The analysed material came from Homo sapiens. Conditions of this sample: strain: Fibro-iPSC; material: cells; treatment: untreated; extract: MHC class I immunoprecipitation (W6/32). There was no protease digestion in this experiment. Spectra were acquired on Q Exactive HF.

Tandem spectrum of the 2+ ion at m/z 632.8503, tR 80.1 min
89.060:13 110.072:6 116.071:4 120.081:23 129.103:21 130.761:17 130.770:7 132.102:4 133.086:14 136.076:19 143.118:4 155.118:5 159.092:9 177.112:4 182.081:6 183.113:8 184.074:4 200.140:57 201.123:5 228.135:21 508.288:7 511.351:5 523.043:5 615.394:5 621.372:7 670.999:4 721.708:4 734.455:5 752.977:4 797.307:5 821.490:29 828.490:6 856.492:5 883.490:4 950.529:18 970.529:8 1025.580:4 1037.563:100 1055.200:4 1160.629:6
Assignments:
- 1037.563: y9
- 200.140: a2
- 821.490: y7
- 228.135: b2
- 136.076: imm(Y)
- 950.529: y8
- 183.113: internal LS-H2O
- 970.529: b9
- 508.288: y4
- 621.372: y5
- 182.081: y1
- 201.123: internal LS
- 734.455: y6
Peptide: NLSESLLRGIY
Probability correct: 99%
Close rivals: n/a
Chemical formula: C56H93N15O18
Calculated monoisotopic mass: 1263.6823 Da
Mass error: +3.0 ppm
Intensity explained: 60%
Backbone bonds with an ion: 8 of 10
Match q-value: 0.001
Precursor neutral mass: 1263.686 Da
Order not shown by the fragments: N1-L2, R8-G9